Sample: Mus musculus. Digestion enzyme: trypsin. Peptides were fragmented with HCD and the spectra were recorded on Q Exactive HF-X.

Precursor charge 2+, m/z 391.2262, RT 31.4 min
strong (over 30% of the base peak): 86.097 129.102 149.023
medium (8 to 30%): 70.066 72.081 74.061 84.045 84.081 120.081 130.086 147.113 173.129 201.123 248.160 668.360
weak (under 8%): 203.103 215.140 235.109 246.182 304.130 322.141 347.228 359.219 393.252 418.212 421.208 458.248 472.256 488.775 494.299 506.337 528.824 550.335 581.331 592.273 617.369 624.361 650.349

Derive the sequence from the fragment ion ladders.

Given a precursor m/z of 391.2262 and a charge of 2+, the neutral mass equals 780.438 Da.

y-ion ladder, read starting at the C-terminus, from H2O plus a proton (19.018):
y1 147.113: +128.095 = K
y2 248.160: +101.047 = T
y3 347.228: +99.068 = V
y4 494.299: +147.071 = F
y5 581.331: +87.032 = S
y6 668.360: +87.029 = S
Interval from the last y ion to the full peptide (MH+): 113.09 = L/I

The spectrum matches LSSFVTK, whose calculated mass is 780.438 Da. These steps cannot tell L from I.

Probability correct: 0.99
Ions assigned: 72.081 is Imm-V, 74.061 is Imm-T, 84.081 is Imm-K-NH3, 86.097 is Imm-L/I, 120.081 is Imm-F, 129.102 is y(1)-H2O, 130.086 is y(1)-NH3, 147.113 is y(1), 173.129 is a(2), 201.123 is b(2), 235.109 is int. SF, 248.160 is y(2), 304.130 is int. SSF-H2O, 322.141 is int. SSF, 347.228 is y(3), 421.208 is int. SSFV, 494.299 is y(4), 581.331 is y(5), 650.349 is y(6)-H2O, 668.360 is y(6)